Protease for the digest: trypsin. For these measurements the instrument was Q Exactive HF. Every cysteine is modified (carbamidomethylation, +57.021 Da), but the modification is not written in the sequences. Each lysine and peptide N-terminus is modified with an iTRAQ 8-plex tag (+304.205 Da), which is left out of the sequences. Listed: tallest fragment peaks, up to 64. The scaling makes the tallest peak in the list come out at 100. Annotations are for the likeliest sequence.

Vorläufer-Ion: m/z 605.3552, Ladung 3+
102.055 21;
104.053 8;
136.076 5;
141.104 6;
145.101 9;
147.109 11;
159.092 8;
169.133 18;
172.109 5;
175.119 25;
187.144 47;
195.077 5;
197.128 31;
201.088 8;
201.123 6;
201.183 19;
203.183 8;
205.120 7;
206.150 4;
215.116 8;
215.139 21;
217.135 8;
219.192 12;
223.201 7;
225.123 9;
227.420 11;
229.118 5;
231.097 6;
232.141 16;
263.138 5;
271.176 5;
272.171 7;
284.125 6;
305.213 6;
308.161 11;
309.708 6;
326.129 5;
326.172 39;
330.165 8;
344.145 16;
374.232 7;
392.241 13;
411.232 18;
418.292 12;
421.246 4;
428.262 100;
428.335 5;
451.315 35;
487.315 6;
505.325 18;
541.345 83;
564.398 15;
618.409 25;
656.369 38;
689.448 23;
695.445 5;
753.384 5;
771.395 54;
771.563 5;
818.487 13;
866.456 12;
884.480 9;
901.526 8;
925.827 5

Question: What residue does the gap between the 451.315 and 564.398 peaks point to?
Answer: The difference is 113.083, which corresponds to leucine or isoleucine (L/I), residue mass 113.084.

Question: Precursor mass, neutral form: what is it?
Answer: The calculation (m/z − 1.00728) × 3 returns 1813.044 Da.

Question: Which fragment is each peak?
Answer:
- 451.315: y1 +K
- 564.398: y2 +L
- 392.241: b1 +S
- 505.325: b2 +I
- 618.409: b3 +L
- 689.448: b4 +A
- 818.487: b5 +E
- 487.315: b2-H2O
- 901.526: b6-H2O
- 102.055: E immonium
- 104.053: M immonium

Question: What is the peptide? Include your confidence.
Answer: SILAETEAMLK
How sure: 99%

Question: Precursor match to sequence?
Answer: The mass error is -2.4 ppm, as the calculated m/z is 605.3566.

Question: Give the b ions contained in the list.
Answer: b1, b2, b3, b4 and b5.

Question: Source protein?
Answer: Ribosome-binding protein 1 (RRBP1, A0A452FQ35), residues 1281 to 1291; number of other genes with the same peptide: 1.